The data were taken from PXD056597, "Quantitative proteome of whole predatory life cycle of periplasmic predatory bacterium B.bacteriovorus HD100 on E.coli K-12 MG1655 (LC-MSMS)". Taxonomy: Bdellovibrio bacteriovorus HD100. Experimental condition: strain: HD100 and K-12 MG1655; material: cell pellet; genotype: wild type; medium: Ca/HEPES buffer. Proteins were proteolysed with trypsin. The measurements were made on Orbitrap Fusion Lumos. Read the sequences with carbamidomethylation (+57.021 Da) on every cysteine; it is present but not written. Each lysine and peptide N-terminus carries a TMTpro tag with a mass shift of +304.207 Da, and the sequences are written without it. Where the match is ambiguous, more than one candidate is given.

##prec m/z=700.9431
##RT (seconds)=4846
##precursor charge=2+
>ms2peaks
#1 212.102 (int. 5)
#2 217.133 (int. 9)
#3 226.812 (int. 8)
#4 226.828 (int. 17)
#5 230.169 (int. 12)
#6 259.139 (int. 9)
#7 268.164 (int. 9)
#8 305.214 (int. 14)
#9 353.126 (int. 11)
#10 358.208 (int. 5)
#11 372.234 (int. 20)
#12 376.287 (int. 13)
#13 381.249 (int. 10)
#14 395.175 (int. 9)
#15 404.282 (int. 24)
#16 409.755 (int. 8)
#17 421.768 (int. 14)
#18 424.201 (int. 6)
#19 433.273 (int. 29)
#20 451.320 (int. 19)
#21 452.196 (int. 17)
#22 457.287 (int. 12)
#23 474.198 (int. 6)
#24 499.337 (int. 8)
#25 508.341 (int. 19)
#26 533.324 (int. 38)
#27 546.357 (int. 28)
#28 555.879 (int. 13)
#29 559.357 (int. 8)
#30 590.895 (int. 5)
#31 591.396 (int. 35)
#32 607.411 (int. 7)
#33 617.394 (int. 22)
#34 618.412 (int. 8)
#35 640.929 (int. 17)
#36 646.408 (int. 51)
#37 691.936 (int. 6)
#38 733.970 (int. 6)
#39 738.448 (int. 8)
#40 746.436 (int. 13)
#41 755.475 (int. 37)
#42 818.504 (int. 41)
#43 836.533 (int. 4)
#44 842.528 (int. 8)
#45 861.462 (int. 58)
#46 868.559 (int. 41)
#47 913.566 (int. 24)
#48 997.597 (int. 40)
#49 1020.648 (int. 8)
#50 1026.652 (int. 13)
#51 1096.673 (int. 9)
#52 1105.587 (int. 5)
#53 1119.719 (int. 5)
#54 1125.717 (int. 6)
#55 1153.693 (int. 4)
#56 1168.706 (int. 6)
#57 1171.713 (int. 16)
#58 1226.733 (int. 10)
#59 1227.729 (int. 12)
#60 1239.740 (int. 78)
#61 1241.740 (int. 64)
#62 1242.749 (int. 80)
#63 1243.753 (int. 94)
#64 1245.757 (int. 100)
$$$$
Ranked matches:
1. VEIPVALVTR, uncertain
2. VELPVALVTR, uncertain
Mass alone cannot separate the I and L versions.
Neutral mass: 1399.872 Da
Ions assigned under the best match: 646.408 is b3+, 868.559 is y8+, 997.597 is y9+, 533.324 is b2+, 755.475 is y7+, 404.282 is b1+, 913.566 is b6+, 305.214 is intact tag, 1026.652 is b7+, 376.287 is a1+, 381.249 is IPVA internal, 259.139 is y2-NH3+, 268.164 is PVA internal, 842.528 is b5+, 618.412 is a3+, 738.448 is y7-NH3+, 559.357 is y5+, 1125.717 is b8+, 691.936 is p-H2O++, 358.208 is y3-NH3+